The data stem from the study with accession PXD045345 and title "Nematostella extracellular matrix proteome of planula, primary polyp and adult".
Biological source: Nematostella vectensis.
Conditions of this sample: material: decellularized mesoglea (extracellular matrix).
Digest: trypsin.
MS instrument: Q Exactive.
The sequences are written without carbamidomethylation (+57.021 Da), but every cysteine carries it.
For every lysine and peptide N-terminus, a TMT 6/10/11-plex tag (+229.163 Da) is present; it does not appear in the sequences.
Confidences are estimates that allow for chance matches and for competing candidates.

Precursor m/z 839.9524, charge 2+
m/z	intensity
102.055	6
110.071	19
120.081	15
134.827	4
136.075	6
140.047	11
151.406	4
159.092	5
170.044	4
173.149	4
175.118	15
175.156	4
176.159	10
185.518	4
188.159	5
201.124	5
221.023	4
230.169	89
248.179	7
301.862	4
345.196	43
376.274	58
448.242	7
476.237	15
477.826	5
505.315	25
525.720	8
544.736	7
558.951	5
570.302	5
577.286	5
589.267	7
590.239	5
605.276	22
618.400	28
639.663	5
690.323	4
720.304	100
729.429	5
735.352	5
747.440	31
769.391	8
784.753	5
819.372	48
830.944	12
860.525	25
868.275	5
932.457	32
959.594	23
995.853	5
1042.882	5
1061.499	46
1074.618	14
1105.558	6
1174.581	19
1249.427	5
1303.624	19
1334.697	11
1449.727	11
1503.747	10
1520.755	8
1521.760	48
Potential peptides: {"DMEDVIELEK": 0.99}
PTMs: only the fixed ones
Calculated mass: 1677.8901 Da
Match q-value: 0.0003
Protein match: Uncharacterized protein (NEMVEDRAFT_v1g40134, A7SJV7)
Protein positions: 208-217
Protein's organism: Nematostella vectensis
Annotation:
immonium E: 102.055
whole tag: 230.169
b1: 345.196
y1: 376.274
a2: 448.242
b2: 476.237
y2: 505.315
a3: 577.286
b3: 605.276
y3: 618.400
b4: 720.304
y4-H2O: 729.429
y4: 747.440
b5: 819.372
prec-H2O²⁺: 830.944
y5: 860.525
b6: 932.457
y6: 959.594
b7: 1061.499
y7: 1074.618
b8: 1174.581
b9: 1303.624
y9: 1334.697